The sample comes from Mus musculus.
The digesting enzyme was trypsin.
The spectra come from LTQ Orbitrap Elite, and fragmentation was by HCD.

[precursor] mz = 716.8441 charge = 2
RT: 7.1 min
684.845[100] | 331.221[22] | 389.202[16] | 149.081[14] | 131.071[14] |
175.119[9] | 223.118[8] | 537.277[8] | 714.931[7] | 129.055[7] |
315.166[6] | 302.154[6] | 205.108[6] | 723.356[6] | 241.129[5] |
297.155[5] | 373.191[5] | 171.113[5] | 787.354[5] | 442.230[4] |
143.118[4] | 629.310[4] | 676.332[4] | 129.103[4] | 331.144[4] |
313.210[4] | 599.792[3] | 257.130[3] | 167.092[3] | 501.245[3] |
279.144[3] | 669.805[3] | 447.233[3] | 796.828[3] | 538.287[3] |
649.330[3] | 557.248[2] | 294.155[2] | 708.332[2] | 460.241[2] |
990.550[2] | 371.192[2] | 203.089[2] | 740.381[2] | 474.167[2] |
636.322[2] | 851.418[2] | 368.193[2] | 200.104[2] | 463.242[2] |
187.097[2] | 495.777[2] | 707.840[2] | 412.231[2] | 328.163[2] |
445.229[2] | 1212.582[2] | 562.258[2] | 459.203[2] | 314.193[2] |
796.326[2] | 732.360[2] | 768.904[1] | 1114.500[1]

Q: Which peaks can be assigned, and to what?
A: 175.119 -> y(1); 331.221 -> y(2); 171.113 -> b(2); 302.154 -> b(3); 373.191 -> b(4); 501.245 -> b(5); 629.310 -> b(6); 313.210 -> y(2)-H2O; 314.193 -> y(2)-NH3; 740.381 -> y(6)-CH4SO; 787.354 -> y(6)-NH3; 1114.500 -> y(9)-NH3; 143.118 -> a(2); 684.845 -> p-CH4SO 2+; 707.840 -> p-H2O 2+; 708.332 -> p-NH3 2+

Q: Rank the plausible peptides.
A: AVMAQQPNM[Oxidation]DRR (confidence 99%)

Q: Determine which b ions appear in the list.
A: b2, b3, b4, b5 and b6.